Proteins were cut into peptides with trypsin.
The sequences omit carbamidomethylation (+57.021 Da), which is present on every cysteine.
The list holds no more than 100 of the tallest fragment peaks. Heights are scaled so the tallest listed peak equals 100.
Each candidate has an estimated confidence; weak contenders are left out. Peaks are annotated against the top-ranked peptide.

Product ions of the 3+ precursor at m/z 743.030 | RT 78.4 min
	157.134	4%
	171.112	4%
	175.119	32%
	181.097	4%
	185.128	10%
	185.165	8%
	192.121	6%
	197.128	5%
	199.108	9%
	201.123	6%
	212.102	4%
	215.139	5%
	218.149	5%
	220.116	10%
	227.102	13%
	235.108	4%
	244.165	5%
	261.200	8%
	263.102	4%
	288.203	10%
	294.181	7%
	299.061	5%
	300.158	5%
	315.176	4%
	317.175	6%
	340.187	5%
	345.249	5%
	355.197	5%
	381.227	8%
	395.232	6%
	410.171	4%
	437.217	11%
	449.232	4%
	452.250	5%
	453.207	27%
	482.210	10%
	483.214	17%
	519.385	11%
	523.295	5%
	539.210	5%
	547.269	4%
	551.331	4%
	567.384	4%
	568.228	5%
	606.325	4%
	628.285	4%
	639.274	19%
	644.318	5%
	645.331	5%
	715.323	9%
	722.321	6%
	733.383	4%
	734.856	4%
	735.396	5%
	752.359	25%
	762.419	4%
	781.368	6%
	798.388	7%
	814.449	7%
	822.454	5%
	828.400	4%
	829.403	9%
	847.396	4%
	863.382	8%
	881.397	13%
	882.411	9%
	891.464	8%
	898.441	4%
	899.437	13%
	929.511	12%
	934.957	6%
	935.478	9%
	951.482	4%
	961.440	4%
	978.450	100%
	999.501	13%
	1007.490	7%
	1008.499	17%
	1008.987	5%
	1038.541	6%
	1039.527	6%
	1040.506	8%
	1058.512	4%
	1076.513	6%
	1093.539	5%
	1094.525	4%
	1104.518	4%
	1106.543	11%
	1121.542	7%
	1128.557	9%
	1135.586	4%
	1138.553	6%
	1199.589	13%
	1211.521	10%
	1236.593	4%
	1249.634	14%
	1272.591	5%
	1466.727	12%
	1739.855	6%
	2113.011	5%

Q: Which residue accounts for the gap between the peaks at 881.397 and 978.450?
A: The gap comes to 97.053. The residue that fits is proline (P), residue mass 97.053.

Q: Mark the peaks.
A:
175.119: y1
453.207: y3
568.228: y4
639.274: y5
752.359: y6
881.397: y7
978.450: y8
1106.543: y9
1739.855: y15
934.957: y16++
1008.499: y17++
2113.011: y18
212.102: b2
644.318: b5
798.388: b7
1121.542: b10
1249.634: b11
863.382: y7-H2O
961.440: y8-NH3
734.856: y13-H2O++
999.501: y17-H2O++
781.368: b7-NH3
1104.518: b10-NH3
1093.539: a10
157.134: int. IA-CO
185.128: int. IA
199.108: int. PE-CO
227.102: int. PE
340.187: int. PEI
355.197: int. PEK
452.250: int. PPEK
606.325: int. PGPPEK

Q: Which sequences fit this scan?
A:
  NPFERPGPPEKPEIADYDR - 0.99